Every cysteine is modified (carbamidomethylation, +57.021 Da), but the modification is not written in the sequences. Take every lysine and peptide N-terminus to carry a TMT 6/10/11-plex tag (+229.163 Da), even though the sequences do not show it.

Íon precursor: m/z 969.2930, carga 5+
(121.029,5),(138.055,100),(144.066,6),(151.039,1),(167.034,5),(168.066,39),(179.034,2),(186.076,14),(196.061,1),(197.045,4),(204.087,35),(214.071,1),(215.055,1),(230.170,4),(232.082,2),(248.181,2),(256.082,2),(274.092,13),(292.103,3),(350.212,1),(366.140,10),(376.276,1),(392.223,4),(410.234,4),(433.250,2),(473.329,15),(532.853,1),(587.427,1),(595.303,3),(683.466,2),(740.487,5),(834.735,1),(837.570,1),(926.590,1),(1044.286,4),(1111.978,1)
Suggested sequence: no confident match

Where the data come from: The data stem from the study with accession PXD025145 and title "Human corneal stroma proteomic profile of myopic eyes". The biological material was derived from Homo sapiens. The peptides result from digestion with trypsin. Fragment spectra were generated by HCD and measured on Q Exactive.